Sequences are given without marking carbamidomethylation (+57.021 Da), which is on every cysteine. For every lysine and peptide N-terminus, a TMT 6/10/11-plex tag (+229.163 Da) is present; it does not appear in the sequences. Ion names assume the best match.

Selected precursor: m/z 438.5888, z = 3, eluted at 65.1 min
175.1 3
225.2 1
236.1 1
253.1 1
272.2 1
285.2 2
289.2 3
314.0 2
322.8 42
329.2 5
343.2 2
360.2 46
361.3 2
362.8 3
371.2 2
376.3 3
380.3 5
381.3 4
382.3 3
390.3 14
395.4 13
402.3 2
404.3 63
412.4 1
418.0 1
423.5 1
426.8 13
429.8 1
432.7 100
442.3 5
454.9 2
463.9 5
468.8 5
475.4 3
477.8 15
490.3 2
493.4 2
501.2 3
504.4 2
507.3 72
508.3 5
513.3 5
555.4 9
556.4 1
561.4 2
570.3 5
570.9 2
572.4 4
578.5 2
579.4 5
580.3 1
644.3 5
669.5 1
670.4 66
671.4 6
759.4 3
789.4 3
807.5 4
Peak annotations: 432.7 = parent-H2O 3+ | 507.3 = y4 | 670.4 = b4 | 404.3 = b5 2+ | 360.2 = y3 | 322.8 = y5 2+ | 477.8 = b6 2+ | 395.4 = b5-H2O 2+ | 555.4 = b3 | 671.4 = b4 M+1 | 508.3 = y4 M+1 | 644.3 = y5 | 380.3 = y6 2+ | 442.3 = b2 | 570.3 = b8 2+ | 513.3 = b7 2+ | 329.2 = b1 | 807.5 = b5 | 289.2 = y2 | 175.1 = y1 | 789.4 = b5-H2O | 759.4 = y6 | 490.3 = y4-NH3 | 361.3 = y3 M+1 | 556.4 = b3 M+1
Best hit: VLLDHFANR 0.99
Modified residues: only the fixed ones | Formula: C57[13C]4H97N16[15N]O15 | Error: -0.7 ppm | Matched intensity: 83% | Cleavages seen: 8 of 8 | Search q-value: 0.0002 | Neutral mass: 1312.745 Da

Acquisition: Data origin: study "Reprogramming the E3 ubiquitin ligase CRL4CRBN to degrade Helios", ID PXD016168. The sample was sourced from Homo sapiens. Experimental condition: run type: fraction series; strain: Jurkat; material: cells; health: T-cell acute lymphoblastic leukemia cell line; time: 4 hours; tmt channels: vehicle (DMSO) x3, ALV1 1 µM, ALV2 1 µM; fraction: 1. Enzymatic digestion was performed using trypsin. Peptides were fragmented with CID and the spectra were recorded on Orbitrap Fusion Lumos. Expect fragment mass errors of up to 0.5 m/z.